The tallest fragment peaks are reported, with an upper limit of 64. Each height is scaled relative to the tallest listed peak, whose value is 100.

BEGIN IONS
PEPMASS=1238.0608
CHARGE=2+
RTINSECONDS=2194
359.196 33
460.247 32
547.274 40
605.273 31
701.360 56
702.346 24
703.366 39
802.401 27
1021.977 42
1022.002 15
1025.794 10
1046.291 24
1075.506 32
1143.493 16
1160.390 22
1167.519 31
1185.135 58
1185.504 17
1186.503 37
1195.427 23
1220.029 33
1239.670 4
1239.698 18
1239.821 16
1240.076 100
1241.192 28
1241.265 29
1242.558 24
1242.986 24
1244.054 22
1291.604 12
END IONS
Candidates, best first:
- STEDPPGSEATLSQWSTPGSTPSR (highly likely)
Precursor error: -5.1 ppm
Peak identities:
- y3, 359.196
- y4, 460.247
- y5, 547.274
- y7, 701.360
- y13^2, 702.346
- y8, 802.401
- y20^2, 1022.002
- y10, 1075.506
- b12-H2O, 1167.519
- b12, 1185.504

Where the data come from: Sample details: organism: Macaca fascicularis; material: sperm. Peptides were generated by digestion with trypsin. Analysis was carried out on timsTOF Pro.